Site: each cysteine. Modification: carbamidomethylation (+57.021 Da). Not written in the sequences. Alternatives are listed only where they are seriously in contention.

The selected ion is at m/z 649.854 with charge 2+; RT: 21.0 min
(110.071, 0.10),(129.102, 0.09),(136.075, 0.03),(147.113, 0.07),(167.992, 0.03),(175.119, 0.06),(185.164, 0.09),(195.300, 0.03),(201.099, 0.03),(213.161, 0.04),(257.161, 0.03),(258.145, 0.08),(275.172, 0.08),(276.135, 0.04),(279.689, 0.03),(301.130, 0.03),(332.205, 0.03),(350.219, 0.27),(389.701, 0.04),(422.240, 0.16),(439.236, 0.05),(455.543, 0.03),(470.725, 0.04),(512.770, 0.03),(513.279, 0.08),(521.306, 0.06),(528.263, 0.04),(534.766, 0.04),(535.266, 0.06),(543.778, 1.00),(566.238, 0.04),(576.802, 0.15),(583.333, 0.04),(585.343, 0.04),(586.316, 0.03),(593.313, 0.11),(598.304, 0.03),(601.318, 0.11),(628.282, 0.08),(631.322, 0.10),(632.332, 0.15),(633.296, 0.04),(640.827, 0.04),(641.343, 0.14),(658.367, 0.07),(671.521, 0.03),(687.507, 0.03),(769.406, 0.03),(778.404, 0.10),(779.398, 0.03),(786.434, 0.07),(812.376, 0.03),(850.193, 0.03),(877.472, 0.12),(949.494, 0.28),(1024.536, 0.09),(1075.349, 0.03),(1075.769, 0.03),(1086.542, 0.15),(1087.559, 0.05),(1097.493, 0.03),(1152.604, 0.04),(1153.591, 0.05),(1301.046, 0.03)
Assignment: LVHYQHVFQK
Est. probability: 99%
Could also be: none
Modifications: none
Monoisotopic mass: 1297.6931 Da
Bonds covered: 9 of 9
Measured neutral mass: 1297.693 Da
Order taken from the database: none
Annotation:
(110.071, 0.10) = H immonium,(129.102, 0.09) = y1-H2O,(136.075, 0.03) = Y immonium,(147.113, 0.07) = y1,(167.992, 0.03) = ?,(175.119, 0.06) = ?,(185.164, 0.09) = a2,(195.300, 0.03) = ?,(201.099, 0.03) = ?,(213.161, 0.04) = b2,(257.161, 0.03) = y2-H2O,(258.145, 0.08) = y2-NH3,(275.172, 0.08) = y2,(276.135, 0.04) = FQ internal,(279.689, 0.03) = ?,(301.130, 0.03) = HY internal,(332.205, 0.03) = b3-H2O,(350.219, 0.27) = b3,(389.701, 0.04) = b6++,(422.240, 0.16) = y3,(439.236, 0.05) = b7++,(455.543, 0.03) = ?,(470.725, 0.04) = ?,(512.770, 0.03) = b8++,(513.279, 0.08) = b4,(521.306, 0.06) = y4,(528.263, 0.04) = ?,(534.766, 0.04) = ?,(535.266, 0.06) = y8-NH3++,(543.778, 1.00) = y8++,(566.238, 0.04) = ?,(576.802, 0.15) = b9++,(583.333, 0.04) = ?,(585.343, 0.04) = ?,(586.316, 0.03) = ?,(593.313, 0.11) = y9++,(598.304, 0.03) = ?,(601.318, 0.11) = ?,(628.282, 0.08) = ?,(631.322, 0.10) = ?,(632.332, 0.15) = ?,(633.296, 0.04) = ?,(640.827, 0.04) = ?,(641.343, 0.14) = b5,(658.367, 0.07) = y5,(671.521, 0.03) = ?,(687.507, 0.03) = ?,(769.406, 0.03) = y6-NH3,(778.404, 0.10) = b6,(779.398, 0.03) = ?,(786.434, 0.07) = y6,(812.376, 0.03) = ?,(850.193, 0.03) = ?,(877.472, 0.12) = b7,(949.494, 0.28) = y7,(1024.536, 0.09) = b8,(1075.349, 0.03) = ?,(1075.769, 0.03) = ?,(1086.542, 0.15) = y8,(1087.559, 0.05) = ?,(1097.493, 0.03) = ?,(1152.604, 0.04) = b9,(1153.591, 0.05) = ?,(1301.046, 0.03) = ?

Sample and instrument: Conditions of this sample: run type: standard. The fragments were produced by HCD. The sample consists of synthetic peptides.